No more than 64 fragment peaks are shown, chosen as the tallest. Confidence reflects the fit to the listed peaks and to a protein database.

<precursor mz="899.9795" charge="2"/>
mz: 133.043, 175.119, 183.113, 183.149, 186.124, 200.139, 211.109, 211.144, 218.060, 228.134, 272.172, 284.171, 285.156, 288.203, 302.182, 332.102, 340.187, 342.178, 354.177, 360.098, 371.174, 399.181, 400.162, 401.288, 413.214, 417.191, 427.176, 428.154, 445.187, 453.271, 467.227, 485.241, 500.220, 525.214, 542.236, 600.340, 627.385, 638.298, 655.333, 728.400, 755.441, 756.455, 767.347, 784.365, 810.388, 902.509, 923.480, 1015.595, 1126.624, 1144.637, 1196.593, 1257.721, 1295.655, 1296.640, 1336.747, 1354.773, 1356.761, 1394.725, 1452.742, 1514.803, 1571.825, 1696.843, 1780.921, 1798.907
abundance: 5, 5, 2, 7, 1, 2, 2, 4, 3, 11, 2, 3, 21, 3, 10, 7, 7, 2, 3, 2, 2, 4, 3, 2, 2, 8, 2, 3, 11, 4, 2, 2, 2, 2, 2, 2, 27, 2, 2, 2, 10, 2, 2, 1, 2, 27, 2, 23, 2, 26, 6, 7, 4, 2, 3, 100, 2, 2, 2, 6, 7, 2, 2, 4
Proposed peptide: LNGC(+57.02)PIELFQPEILR [0.98]
Modified residues: carbamidomethylation on C4 | Formula: C81H131N21O23S | Intensity explained: 82% | Bonds covered: 12 of 14 | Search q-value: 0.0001 | Order taken from the database: L1-N2, P11-E12
Ion assignments:
175.119 → y1
288.203 → y2
401.288 → y3
627.385 → y5
755.441 → y6
902.509 → y7
1015.595 → y8
1144.637 → y9
1257.721 → y10
1354.773 → y11
1514.803 → y12
1571.825 → y13
228.134 → b2
285.156 → b3
445.187 → b4
542.236 → b5
784.365 → b7
1126.624 → y9-H2O
211.109 → b2-NH3
427.176 → b4-H2O
525.214 → b5-NH3
638.298 → b6-NH3
200.139 → a2
417.191 → a4
183.149 → internal-PI-CO
211.144 → internal-PI
218.060 → internal-GC(+57.02)
332.102 → internal-NGC(+57.02)
340.187 → internal-PIE
371.174 → internal-C(+57.02)PI
453.271 → internal-PIEL
500.220 → internal-C(+57.02)PIE
600.340 → internal-PIELF
728.400 → internal-PIELFQ
133.043 → imm(C(cam))

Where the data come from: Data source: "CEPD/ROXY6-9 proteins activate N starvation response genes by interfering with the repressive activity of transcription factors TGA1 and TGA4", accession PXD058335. The sample derives from Arabidopsis thaliana. Experimental condition: strain: Col-0; material: root; treatment: biotin 150 µM, 1 h; extract: streptavidin pull-down of biotinylated proteins. Cleavage enzyme: trypsin. Acquisition was done on Q Exactive HF. The software merged each recognised isotope cluster into one peak at charge 1.